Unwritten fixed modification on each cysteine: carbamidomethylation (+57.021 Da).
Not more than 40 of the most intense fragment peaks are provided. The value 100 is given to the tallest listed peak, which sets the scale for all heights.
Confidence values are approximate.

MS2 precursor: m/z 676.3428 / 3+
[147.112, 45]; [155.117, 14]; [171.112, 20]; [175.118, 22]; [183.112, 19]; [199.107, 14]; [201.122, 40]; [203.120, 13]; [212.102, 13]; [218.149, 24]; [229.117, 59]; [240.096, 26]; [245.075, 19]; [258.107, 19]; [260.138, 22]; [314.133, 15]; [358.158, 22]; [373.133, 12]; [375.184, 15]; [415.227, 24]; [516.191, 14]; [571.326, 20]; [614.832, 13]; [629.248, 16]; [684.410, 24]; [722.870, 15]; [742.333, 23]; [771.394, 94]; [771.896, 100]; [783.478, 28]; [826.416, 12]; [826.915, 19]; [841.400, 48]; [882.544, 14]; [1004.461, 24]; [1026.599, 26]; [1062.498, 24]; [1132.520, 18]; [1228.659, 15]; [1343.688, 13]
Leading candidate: LDEQPTDSDGSVVLRPGNK [99%]
Modifications: none; Calculated monoisotopic mass: 2025.9967 Da; Mass error: +4.9 ppm; Cleavages seen: 13 of 18; From protein: Thioredoxin-interacting protein (TXNIP, A0A671WEV4); Taxon: Sparus aurata; Observed mass: 2026.007 Da; Residues whose order the peaks leave open: L1-D2, S8-D9, G10-S11, P16-N18
Ions assigned:
771.896  y15²⁺ isotope
771.394  y15²⁺
229.117  b2
147.112  y1
201.122  a2
783.478  y7
1026.599  y10
240.096  int EQ-H2O
415.227  y4
684.410  y6
358.158  b3
171.112  int PT-CO
571.326  y5
826.915  y16-NH3²⁺
245.075  int DE
258.107  int EQ
722.870  y14²⁺
1228.659  y12
314.133  int PTD
882.544  y8
516.191  int PTDSD
199.107  int PT
614.832  y12²⁺
1343.688  y13
373.133  int DEQ
826.416  y16-H2O²⁺

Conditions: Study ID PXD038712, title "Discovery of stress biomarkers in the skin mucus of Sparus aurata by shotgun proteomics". Sample organism: Sparus aurata. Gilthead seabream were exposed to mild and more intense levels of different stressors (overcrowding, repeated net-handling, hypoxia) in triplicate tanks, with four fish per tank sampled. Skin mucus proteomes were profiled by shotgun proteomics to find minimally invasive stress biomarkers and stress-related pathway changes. Recorded for this sample: material: skin mucus; treatment: hypoxia. The proteins underwent trypsin digestion. Mass spectrometer: Q Exactive.